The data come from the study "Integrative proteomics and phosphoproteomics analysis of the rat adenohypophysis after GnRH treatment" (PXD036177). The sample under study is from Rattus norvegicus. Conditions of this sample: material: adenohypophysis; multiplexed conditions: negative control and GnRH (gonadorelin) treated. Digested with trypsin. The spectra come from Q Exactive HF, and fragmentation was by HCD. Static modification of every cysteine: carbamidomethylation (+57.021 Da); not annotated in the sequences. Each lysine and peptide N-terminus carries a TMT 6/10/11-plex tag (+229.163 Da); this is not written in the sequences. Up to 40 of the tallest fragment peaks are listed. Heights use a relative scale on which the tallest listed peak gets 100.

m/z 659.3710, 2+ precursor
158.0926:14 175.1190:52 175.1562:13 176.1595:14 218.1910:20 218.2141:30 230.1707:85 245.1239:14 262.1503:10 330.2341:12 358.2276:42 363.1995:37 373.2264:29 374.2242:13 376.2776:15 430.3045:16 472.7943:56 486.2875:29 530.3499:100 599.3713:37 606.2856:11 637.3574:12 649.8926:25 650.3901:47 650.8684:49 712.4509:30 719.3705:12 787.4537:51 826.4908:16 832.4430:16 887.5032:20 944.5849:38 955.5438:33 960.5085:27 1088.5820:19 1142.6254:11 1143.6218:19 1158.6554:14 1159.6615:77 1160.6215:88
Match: QQLINETSR
Match confidence: very high, 99%
Lower-ranked matches: nothing close
Modifications: only the fixed ones
Monoisotopic mass: 1316.7251 Da
Observed mass: 1316.727 Da
Order not shown by the fragments: none
Explained peaks: 175.12 y1, 262.15 y2, 363.20 y3, 606.29 y5, 719.37 y6, 832.44 y7, 960.51 y8, 358.23 b1, 486.29 b2, 599.37 b3, 712.45 b4, 826.49 b5, 955.54 b6, 1143.62 b8, 158.09 y1-NH3, 245.12 y2-NH3, 330.23 a1, 230.17 intact tag